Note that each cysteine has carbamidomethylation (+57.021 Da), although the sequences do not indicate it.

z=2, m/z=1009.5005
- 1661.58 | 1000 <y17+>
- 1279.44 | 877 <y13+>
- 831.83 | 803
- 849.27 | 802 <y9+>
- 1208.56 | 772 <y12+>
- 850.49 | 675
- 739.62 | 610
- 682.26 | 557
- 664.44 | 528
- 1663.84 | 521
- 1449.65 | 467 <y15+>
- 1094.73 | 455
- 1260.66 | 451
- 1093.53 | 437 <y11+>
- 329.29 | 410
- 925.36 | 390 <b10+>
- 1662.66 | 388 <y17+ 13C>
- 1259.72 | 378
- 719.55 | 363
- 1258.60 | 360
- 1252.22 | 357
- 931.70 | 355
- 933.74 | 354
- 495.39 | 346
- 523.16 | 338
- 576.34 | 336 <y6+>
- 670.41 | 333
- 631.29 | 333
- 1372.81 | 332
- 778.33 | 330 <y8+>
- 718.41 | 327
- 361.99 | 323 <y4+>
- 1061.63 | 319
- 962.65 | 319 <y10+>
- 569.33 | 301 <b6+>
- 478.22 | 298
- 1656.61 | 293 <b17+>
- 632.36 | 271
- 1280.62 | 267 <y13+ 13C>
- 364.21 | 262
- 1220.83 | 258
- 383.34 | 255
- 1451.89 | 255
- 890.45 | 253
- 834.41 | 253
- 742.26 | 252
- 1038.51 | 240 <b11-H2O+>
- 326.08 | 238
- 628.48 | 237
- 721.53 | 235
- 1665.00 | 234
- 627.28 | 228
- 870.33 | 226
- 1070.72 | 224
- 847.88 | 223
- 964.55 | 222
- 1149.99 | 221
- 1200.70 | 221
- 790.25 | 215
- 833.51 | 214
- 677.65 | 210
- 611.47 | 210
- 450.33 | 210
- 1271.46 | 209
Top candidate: SVGLPDGLADMLADSDVGASK, probability 0.99
Mods: none | Chemical formula: C84H140N22O33S | Calculated monoisotopic mass: 2016.9674 Da | Precursor mass error: +9.4 ppm | Matched intensity: 33% | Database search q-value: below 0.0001 | Order taken from the database: S1-L4, P5-D6, G7-L8, D14-S15, D16-V17, G18-K21

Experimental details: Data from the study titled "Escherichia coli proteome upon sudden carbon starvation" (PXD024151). The sample was obtained from Escherichia coli. Conditions of this sample: material: cells. The digest was prepared with trypsin. Spectra were recorded on LTQ Orbitrap Elite using CID fragmentation. Fragment masses are of low resolution, good to about 0.5 m/z.